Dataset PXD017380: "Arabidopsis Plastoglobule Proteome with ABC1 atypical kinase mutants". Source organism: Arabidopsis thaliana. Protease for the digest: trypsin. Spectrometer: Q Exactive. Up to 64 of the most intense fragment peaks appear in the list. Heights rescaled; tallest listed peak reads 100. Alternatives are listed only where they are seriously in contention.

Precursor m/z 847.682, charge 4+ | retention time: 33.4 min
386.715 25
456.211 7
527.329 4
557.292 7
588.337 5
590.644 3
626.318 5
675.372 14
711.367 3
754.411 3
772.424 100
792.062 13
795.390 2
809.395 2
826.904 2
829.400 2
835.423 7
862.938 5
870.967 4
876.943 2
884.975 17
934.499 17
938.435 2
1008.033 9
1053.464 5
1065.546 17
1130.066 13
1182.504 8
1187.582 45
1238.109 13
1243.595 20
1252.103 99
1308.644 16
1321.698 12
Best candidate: GEKIVFKNNAGYPHNVVFDEDEIPSGVDVAK
Est. probability: 90%
Lower-ranked matches: -
Mods: none | Monoisotopic mass: 3386.6783 Da | Matched intensity: 85% | Cleavages seen: 11 of 30 | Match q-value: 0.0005 | Source protein: Plastocyanin major isoform, chloroplastic (DRT112, P42699) | Position in protein: 92-122 | Species: Arabidopsis thaliana
Fragment matches:
y8^2: 386.715
int. PSGVD: 456.211
b15^3: 557.292
y6: 588.337
y7: 675.372
y8-18: 754.411
y8: 772.424
b21^3: 792.062
b15^2: 835.423
b17^2: 934.499
b18^2: 1008.033
b19^2: 1065.546
b20^2: 1130.066
b21^2: 1187.582
b22-17^2: 1243.595
b22^2: 1252.103
b23^2: 1308.644
b12: 1321.698